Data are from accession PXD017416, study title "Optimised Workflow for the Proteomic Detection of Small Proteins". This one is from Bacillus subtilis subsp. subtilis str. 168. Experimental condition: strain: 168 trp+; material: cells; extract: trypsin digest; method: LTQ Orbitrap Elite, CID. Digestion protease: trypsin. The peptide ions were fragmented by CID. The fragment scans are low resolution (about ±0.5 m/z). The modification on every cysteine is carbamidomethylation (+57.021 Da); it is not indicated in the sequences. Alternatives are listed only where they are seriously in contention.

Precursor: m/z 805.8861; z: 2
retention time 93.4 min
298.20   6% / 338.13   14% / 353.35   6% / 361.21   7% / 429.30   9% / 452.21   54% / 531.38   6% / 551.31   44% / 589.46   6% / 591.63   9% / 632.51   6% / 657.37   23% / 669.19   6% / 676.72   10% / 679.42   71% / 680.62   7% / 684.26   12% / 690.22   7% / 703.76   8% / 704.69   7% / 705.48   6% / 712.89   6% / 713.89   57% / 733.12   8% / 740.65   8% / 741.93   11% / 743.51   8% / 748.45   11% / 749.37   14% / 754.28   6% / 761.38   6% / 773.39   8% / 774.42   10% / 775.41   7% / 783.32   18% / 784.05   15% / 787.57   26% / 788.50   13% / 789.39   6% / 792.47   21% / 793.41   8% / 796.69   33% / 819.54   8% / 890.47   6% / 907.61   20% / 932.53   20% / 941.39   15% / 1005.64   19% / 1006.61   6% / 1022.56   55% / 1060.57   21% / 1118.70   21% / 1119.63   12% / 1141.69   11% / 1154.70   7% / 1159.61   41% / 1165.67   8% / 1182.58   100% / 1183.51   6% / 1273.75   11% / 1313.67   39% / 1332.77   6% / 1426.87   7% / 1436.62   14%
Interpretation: IALMCDDIQVNYR
Probability: 99%
Lower-ranked matches: -
Modifications: only the fixed ones
Chemical formula: C68H111N19O22S2
Precursor error: -1.0 ppm
Explained intensity: 67%
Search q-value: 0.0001
Protein: Dimodular nonribosomal peptide synthase (dhbF, P45745)
Position in protein: 475-487
Species: Bacillus subtilis
Order taken from the database: none
What each peak is:
mz,ion
1182.58,y9
679.42,y5
713.89,y11 2+
1022.56,y8
452.21,y3
551.31,y4
1159.61,b10
1313.67,y10
796.69,precursor-H2O 2+
657.37,y10 2+
1060.57,b9
792.47,y6
907.61,y7
932.53,b8
1436.62,b12
338.13,y2
749.37,y12 2+
1273.75,b11
1141.69,b10-H2O
429.30,b4
793.41,y6 isotope
819.54,b7
1165.67,y9-NH3
298.20,b3
1183.51,y9 isotope
589.46,b5
890.47,y7-NH3